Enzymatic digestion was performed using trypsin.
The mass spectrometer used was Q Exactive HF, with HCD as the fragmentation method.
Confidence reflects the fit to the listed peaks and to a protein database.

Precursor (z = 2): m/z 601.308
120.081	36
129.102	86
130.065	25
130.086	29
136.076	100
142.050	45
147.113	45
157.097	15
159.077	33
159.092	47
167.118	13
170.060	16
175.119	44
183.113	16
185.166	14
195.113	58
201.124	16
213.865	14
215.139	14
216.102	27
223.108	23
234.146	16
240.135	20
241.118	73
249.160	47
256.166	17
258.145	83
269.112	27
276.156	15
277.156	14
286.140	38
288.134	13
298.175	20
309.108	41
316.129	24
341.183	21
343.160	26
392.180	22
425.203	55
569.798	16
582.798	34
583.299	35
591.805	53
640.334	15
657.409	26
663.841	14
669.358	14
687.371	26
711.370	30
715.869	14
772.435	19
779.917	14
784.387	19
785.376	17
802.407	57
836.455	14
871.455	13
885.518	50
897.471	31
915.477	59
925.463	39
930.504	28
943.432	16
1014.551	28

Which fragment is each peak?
{"y1-H2O": 129.10, "y1-NH3": 130.09, "Y immonium": 136.08, "y1": 147.11, "y2": 234.15, "a2": 249.16, "b2": 277.16, "b3": 392.18, "y6": 640.33, "y7": 711.37, "y9": 925.46}

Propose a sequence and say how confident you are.
LYDVASYGVSK, 99%

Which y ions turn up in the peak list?
y1, y2, y6, y7 and y9.

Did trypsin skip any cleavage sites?
There are none.